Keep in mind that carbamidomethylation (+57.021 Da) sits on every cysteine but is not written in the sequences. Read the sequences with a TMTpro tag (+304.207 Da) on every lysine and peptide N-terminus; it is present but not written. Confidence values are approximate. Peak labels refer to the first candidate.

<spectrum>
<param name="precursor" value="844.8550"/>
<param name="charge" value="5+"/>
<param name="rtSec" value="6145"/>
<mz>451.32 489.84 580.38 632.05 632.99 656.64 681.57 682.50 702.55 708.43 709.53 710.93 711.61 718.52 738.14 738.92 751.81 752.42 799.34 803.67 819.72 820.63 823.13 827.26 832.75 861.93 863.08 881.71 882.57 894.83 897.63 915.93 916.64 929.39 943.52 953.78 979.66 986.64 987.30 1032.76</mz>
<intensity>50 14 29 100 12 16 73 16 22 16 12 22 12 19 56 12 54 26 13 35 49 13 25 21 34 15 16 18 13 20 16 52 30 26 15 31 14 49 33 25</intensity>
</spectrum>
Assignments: 915.93 y18^3 | 451.32 y1 | 986.64 y20^3 | 803.67 y15^3 | 832.75 y16^3 | 953.78 y19^3 | 580.38 y2 | 718.52 y10^2 | 708.43 y3 | 897.63 b14-H2O^2
Suggested sequence: AFVEQVANVVLYSSDYYVKPVAMEEAQEK isolated at M+1 [fairly high]
Modified residues: only the fixed ones
Calculated monoisotopic mass: 4218.2380 Da
Matched intensity: 29%
Protein match: S-arrestin (SAG, P10523)
Taxon: Homo sapiens
Precursor neutral mass: 4219.239 Da (M+1 peak)
Residues whose order the peaks leave open: A1-V9, Y12-S13, D15-K19, P20-A26

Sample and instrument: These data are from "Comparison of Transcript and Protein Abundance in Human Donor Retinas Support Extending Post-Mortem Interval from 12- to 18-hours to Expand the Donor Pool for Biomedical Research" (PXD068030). Source species: Homo sapiens. Sample details: material: retina (macular punch inferior to fovea); mixed in multiplex: post-mortem interval 12 h and 18 h, 7 donors; fraction: high pH fraction 34% acetonitrile. Protease used: trypsin. Recorded with CID fragmentation (instrument: Orbitrap Eclipse). Fragment m/z values are accurate only to about 0.5.